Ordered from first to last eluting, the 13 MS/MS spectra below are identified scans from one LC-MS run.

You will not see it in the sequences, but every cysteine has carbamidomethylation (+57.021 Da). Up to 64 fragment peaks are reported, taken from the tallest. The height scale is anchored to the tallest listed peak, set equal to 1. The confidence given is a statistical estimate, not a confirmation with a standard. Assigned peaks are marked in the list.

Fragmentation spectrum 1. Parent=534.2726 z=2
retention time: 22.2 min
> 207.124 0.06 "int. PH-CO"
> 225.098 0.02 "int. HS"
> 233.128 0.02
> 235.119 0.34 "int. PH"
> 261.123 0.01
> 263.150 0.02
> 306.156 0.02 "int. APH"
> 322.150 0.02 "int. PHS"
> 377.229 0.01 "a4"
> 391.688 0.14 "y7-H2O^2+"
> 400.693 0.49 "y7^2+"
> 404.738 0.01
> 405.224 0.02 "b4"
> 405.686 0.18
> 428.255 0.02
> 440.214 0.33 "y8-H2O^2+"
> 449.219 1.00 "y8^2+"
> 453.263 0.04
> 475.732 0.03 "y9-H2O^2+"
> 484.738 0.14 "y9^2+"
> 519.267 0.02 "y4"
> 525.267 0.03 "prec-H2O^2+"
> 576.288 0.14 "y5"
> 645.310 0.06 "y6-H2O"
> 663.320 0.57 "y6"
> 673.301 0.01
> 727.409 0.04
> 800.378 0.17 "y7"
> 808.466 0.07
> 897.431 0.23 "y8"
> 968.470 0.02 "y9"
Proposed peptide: VAPHSGASWR
Match confidence: 0.99
Chemical formula: C47H70N16O13
Calculated monoisotopic mass: 1066.5308 Da
Error: -0.2 ppm
Backbone bonds with an ion: 6 of 9
Organism: Chaetomium thermophilum
Order not shown by the fragments: A7-R10

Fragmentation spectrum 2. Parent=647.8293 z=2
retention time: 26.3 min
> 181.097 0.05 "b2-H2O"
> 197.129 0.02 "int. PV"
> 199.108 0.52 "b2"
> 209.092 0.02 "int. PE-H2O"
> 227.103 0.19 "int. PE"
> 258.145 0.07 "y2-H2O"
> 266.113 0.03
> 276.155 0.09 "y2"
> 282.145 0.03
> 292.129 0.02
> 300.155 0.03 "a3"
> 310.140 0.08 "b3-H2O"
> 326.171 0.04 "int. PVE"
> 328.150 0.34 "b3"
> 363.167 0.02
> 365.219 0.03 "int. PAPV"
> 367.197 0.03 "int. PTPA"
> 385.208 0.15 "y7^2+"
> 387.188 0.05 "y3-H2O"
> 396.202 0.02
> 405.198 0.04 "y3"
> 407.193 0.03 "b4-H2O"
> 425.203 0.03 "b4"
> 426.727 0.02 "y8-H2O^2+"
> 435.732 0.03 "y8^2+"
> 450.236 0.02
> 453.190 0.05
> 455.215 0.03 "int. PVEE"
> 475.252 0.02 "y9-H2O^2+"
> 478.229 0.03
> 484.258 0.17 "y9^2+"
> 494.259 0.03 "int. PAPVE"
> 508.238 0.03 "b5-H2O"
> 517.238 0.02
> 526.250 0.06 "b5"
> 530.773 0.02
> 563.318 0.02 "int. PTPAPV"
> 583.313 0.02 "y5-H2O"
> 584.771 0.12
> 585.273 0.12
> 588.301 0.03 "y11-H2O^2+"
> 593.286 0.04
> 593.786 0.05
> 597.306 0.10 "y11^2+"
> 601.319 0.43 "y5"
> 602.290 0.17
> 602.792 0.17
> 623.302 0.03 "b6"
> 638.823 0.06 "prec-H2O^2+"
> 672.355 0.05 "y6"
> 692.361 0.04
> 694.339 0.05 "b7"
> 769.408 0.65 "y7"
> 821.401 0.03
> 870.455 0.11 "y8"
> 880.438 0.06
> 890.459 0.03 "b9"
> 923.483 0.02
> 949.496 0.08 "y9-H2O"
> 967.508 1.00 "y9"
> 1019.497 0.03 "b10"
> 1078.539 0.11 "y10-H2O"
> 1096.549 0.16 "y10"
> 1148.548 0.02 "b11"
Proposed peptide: TPEPTPAPVEEK
Match confidence: 0.99
Chemical formula: C57H91N13O21
Calculated monoisotopic mass: 1293.6452 Da
Error: -0.9 ppm
Backbone bonds with an ion: 10 of 11
Organism: Chaetomium thermophilum
Order not shown by the fragments: P8-V9

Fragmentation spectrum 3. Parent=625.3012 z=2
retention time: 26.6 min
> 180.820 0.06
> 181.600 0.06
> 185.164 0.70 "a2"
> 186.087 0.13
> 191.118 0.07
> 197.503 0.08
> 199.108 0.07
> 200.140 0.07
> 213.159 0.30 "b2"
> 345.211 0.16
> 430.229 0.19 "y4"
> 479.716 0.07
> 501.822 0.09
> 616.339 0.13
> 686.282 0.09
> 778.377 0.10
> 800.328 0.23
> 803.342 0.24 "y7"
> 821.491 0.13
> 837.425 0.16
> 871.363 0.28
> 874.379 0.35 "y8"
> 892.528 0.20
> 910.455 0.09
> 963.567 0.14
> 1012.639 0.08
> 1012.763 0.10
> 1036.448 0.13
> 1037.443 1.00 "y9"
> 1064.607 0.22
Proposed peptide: VIYAEEDGPEK
Match confidence: 0.90
Chemical formula: C55H84N12O21
Calculated monoisotopic mass: 1248.5874 Da
Error: +0.4 ppm
Backbone bonds with an ion: 4 of 10
Organism: Chaetomium thermophilum
Order not shown by the fragments: V1-I2, E5-D7, G8-K11
Probably mixed in: GQTAASLQAFKK/2 at m/z 625.35, with b2 186.087, y7 821.491, y8 892.528, y9 963.567, y10 1064.607

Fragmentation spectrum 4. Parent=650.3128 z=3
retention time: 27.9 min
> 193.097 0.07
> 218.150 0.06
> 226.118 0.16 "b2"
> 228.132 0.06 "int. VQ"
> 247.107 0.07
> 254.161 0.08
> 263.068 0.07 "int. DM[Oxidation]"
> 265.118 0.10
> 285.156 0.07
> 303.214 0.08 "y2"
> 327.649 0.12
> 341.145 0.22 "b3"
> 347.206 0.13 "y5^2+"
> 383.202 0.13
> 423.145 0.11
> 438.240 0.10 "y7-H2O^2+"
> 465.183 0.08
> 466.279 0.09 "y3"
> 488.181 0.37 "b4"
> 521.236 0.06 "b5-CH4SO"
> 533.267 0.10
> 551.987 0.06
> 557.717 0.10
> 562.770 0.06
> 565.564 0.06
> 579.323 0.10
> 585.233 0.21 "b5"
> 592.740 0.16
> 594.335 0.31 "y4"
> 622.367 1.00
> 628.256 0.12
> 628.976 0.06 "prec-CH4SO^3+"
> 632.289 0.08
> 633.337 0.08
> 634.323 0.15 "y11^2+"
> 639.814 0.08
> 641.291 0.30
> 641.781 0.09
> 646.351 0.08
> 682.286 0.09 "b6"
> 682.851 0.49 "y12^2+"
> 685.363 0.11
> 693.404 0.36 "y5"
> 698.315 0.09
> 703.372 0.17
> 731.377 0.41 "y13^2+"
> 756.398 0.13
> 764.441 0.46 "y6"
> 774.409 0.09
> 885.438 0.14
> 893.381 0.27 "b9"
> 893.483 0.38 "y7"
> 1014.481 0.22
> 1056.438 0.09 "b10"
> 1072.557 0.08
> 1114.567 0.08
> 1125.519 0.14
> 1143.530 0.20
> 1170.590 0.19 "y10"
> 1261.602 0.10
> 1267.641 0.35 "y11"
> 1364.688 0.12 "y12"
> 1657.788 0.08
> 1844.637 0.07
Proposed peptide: PQDM[Oxidation]PPPGGYEAVQYKR
Match confidence: 0.99
Chemical formula: C86H129N23O27S
Calculated monoisotopic mass: 1947.9149 Da
Error: +0.9 ppm
Backbone bonds with an ion: 13 of 16
Organism: Chaetomium thermophilum
Order not shown by the fragments: P1-Q2, K16-R17

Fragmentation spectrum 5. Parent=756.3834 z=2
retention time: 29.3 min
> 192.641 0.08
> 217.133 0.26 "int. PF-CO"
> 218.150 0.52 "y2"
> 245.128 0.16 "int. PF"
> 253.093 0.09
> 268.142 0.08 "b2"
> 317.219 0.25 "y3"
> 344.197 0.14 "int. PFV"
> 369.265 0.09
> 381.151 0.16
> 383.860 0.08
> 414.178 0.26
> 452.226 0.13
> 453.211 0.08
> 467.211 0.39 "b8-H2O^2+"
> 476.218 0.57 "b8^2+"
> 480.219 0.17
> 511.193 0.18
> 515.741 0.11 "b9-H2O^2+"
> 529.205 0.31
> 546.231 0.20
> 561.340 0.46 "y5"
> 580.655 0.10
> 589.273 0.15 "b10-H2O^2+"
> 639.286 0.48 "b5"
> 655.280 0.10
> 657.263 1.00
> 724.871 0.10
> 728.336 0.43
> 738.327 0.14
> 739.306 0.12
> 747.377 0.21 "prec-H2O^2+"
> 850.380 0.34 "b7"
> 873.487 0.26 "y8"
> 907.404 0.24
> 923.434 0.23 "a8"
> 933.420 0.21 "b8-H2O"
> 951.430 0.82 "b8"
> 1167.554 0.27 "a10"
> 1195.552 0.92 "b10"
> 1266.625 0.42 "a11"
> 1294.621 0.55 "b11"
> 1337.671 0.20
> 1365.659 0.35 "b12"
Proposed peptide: [Gln->pyro-Glu]-QREQNPNTPFVAK
Match confidence: 0.99
Chemical formula: C66H102N20O21
Calculated monoisotopic mass: 1510.7528 Da
Error: -0.4 ppm
Backbone bonds with an ion: 7 of 12
Organism: Chaetomium thermophilum
Order not shown by the fragments: Q1-R2, E3-N5, P6-N7, P9-F10

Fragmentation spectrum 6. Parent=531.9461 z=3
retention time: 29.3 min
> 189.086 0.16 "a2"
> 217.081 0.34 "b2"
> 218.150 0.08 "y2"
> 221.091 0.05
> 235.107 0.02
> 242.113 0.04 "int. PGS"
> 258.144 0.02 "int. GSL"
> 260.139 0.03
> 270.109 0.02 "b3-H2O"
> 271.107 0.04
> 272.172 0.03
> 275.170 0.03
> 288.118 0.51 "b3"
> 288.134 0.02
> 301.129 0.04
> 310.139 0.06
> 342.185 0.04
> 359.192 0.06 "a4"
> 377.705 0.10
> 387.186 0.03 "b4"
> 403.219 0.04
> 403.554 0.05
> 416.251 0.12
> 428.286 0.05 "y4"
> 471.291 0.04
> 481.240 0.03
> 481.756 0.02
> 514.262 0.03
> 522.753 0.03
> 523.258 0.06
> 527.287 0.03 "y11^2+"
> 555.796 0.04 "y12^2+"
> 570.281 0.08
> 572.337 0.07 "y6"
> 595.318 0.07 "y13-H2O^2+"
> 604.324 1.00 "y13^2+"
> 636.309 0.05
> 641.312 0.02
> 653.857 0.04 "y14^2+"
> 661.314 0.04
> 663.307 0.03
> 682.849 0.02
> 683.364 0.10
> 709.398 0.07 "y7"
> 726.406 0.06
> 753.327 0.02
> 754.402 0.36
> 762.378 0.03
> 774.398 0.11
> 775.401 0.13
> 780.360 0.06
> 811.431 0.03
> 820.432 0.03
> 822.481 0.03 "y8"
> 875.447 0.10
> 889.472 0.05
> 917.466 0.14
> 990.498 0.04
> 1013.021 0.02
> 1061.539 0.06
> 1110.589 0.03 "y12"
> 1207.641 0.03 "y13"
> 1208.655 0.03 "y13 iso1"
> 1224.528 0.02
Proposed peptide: SEAVPGSGSLHGSPLAK
Match confidence: 0.99
Chemical formula: C68H112N20O24
Calculated monoisotopic mass: 1592.8158 Da
Error: +0.4 ppm
Backbone bonds with an ion: 10 of 16
Organism: Chaetomium thermophilum
Order not shown by the fragments: S1-E2, S7-S9, G12-S13, P14-L15, A16-K17

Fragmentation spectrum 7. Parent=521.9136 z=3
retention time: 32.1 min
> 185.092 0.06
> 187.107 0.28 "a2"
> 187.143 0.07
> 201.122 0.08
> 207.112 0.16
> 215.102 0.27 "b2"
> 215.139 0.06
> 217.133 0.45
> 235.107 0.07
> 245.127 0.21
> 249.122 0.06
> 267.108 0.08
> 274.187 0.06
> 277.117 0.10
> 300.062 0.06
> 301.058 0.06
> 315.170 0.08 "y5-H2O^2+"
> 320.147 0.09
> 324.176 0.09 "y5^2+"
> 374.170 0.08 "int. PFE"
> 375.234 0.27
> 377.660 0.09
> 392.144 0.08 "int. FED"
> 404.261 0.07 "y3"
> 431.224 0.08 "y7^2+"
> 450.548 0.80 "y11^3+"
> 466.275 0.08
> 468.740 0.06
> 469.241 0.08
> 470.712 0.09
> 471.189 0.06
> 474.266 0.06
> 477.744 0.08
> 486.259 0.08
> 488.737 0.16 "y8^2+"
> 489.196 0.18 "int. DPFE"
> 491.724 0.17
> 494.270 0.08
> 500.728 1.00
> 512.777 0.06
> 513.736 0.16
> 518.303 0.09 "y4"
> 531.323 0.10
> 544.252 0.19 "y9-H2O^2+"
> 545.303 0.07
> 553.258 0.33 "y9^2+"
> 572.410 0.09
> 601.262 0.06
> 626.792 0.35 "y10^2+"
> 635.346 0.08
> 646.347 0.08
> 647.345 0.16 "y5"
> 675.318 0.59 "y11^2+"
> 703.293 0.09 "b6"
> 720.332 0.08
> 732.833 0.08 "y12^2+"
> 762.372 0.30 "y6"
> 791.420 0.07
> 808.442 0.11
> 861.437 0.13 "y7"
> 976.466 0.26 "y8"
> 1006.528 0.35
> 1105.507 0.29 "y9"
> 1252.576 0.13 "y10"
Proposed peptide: VDPFEDVDENTKR
Match confidence: 0.99
Chemical formula: C66H102N18O26
Calculated monoisotopic mass: 1562.7213 Da
Error: -1.5 ppm
Backbone bonds with an ion: 10 of 12
Organism: Chaetomium thermophilum
Order not shown by the fragments: T11-R13

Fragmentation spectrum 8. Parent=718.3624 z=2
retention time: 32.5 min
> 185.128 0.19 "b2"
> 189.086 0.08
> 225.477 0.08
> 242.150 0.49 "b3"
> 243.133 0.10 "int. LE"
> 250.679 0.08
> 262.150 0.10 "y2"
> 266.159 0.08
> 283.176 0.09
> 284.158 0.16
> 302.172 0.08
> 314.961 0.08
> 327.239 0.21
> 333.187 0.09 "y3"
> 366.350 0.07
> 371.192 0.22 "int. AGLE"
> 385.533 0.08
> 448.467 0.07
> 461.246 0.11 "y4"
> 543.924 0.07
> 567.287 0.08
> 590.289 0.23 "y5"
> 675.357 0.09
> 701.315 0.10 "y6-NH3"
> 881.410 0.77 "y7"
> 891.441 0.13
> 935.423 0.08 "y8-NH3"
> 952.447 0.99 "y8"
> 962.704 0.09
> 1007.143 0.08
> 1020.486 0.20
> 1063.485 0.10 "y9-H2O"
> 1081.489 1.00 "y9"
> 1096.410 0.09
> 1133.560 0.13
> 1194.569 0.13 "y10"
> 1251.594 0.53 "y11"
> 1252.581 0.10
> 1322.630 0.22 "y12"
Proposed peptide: IAGLEAYQEQASR
Match confidence: 0.99
Chemical formula: C61H98N18O22
Calculated monoisotopic mass: 1434.7103 Da
Error: -0.0 ppm
Backbone bonds with an ion: 10 of 12
Organism: Chaetomium thermophilum
Order not shown by the fragments: Y7-Q8, S12-R13

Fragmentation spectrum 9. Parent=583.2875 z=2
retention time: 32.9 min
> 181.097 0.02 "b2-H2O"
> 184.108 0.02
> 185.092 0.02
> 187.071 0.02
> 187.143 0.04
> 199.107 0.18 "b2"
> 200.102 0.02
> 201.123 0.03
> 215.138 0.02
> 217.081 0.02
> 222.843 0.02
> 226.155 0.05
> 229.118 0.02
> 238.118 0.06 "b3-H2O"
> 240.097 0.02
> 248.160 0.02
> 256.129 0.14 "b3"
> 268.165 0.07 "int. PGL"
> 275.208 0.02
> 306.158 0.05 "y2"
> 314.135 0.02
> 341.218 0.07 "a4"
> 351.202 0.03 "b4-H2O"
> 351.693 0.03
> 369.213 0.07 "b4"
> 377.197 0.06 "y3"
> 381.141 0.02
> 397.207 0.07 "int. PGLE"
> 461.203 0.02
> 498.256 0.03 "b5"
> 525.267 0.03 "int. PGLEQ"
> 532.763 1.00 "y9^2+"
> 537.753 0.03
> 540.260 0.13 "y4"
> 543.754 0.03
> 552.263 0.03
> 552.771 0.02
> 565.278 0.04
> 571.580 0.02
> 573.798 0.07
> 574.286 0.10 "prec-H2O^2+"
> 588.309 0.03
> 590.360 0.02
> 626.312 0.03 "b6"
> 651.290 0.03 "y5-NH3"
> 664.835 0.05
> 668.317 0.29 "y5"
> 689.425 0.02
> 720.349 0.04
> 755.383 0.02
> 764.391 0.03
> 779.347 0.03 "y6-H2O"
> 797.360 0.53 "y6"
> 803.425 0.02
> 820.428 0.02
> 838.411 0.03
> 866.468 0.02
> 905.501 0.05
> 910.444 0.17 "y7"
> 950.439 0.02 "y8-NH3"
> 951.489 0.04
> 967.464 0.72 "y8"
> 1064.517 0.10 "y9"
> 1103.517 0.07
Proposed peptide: TPGLEQYAMR
Match confidence: 0.99
Chemical formula: C50H80N14O16S
Calculated monoisotopic mass: 1164.5597 Da
Error: +0.6 ppm
Backbone bonds with an ion: 8 of 9
Organism: Chaetomium thermophilum
Order not shown by the fragments: M9-R10

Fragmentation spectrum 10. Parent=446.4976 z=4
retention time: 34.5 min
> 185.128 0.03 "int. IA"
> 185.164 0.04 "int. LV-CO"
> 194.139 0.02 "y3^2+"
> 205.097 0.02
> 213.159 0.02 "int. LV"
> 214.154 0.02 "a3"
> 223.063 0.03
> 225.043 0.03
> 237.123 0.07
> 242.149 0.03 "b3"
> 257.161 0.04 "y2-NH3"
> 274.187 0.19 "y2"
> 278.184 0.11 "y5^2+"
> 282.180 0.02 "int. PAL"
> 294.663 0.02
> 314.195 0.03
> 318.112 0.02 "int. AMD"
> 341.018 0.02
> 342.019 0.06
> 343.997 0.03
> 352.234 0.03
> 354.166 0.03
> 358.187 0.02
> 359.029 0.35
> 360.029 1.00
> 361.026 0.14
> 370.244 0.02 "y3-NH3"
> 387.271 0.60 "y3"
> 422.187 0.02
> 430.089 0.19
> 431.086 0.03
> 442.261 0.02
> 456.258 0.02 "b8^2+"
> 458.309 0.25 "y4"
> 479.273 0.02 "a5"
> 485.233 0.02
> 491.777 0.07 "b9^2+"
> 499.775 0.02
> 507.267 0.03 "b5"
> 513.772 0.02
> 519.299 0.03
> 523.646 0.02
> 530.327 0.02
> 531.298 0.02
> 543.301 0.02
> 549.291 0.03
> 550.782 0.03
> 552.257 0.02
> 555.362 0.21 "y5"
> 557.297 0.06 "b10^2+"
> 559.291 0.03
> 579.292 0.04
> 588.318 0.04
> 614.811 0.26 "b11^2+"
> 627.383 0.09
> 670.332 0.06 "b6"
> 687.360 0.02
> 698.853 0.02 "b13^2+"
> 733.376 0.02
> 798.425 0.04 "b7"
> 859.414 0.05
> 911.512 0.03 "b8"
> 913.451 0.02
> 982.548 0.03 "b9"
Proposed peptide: AGLQHYKIAMDPALVR
Match confidence: 0.99
Chemical formula: C80H131N23O21S
Calculated monoisotopic mass: 1781.9611 Da
Error: +0.1 ppm
Backbone bonds with an ion: 11 of 15
Organism: Chaetomium thermophilum
Order not shown by the fragments: A1-L3, Q4-H5, V15-R16

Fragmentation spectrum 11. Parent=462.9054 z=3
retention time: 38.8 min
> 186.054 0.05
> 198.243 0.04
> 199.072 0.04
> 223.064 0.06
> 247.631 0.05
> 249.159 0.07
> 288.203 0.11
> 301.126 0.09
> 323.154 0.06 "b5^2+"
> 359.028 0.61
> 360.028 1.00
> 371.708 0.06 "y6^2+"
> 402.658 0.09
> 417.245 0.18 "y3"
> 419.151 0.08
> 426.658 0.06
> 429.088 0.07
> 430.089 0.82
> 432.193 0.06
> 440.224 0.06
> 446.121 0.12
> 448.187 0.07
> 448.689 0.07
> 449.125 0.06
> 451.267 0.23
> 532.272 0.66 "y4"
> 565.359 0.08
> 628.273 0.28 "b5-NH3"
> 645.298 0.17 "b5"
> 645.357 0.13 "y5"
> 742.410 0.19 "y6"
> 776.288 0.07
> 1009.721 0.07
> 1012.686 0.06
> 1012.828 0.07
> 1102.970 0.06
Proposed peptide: KDTWNPLDLER
Match confidence: 0.90
Chemical formula: C61H95N17O20
Calculated monoisotopic mass: 1385.6939 Da
Error: +0.3 ppm
Backbone bonds with an ion: 4 of 10
Organism: Chaetomium thermophilum
Order not shown by the fragments: K1-N5, L9-R11

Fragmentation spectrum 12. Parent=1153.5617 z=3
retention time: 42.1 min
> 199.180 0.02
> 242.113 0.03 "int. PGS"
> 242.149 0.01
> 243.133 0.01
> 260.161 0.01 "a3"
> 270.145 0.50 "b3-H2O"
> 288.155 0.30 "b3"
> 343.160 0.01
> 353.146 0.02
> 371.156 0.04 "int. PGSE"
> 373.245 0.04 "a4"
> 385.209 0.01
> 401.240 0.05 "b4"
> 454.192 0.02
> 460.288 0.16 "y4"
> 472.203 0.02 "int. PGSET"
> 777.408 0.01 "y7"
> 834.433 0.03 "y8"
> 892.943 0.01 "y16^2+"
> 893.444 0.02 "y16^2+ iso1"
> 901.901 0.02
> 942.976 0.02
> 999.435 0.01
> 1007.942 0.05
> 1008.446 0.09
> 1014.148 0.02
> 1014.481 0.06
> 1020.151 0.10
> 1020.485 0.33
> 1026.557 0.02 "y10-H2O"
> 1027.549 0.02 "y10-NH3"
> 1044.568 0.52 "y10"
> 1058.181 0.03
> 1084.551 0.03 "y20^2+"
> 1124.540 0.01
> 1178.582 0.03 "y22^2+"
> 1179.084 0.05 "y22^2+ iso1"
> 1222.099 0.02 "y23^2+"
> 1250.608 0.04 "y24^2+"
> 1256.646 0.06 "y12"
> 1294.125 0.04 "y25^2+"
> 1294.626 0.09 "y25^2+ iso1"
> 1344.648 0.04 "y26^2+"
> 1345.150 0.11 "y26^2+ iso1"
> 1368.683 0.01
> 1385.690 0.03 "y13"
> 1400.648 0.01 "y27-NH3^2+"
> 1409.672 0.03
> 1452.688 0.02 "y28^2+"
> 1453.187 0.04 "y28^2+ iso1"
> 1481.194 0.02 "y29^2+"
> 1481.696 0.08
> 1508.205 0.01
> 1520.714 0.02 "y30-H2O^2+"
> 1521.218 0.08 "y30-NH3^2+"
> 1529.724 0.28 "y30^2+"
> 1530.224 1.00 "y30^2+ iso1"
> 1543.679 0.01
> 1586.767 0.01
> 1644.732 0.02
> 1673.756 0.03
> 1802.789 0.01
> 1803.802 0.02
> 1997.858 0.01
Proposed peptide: SSLIPGSETSGSGMGNLVQRDEPDPLGTTDSVVR
Match confidence: 0.99
Chemical formula: C142H236N42O56S
Calculated monoisotopic mass: 3457.6631 Da
Error: +0.0 ppm
Backbone bonds with an ion: 17 of 33
Organism: Chaetomium thermophilum
Order not shown by the fragments: S1-L3, S7-E8, G13-M14, G15-V18, Q19-D21, P23-D24, P25-L26, T28-D30, S31-R34

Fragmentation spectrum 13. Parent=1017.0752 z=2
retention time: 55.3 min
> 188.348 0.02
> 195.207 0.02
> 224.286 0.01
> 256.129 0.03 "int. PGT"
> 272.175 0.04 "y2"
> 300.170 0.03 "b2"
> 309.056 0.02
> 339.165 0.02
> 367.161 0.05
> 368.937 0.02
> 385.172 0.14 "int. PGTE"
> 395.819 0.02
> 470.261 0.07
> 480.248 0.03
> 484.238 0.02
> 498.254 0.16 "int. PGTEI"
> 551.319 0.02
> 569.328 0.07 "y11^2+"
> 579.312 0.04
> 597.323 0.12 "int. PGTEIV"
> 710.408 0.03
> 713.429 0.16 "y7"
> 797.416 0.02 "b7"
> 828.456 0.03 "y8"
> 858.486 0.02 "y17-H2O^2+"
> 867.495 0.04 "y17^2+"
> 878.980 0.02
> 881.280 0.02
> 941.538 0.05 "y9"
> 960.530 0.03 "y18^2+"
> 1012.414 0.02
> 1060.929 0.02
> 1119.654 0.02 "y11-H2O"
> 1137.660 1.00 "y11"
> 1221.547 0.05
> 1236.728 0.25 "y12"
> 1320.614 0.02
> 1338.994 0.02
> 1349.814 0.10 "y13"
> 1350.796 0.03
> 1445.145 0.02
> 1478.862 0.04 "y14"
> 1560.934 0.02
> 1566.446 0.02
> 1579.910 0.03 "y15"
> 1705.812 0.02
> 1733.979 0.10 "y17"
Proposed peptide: LWPGTEIVPVLDGASILPR
Match confidence: 0.99
Chemical formula: C95H153N23O26
Calculated monoisotopic mass: 2032.1357 Da
Error: +0.1 ppm
Backbone bonds with an ion: 11 of 18
Organism: Chaetomium thermophilum
Order not shown by the fragments: P3-G4, P9-V10, G13-L17, P18-R19

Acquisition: Sample origin: Thermochaetoides thermophila. The sample: material: purified mitochondrial complex I. The digestion used trypsin. Instrument: Orbitrap Fusion Lumos; fragmentation: HCD.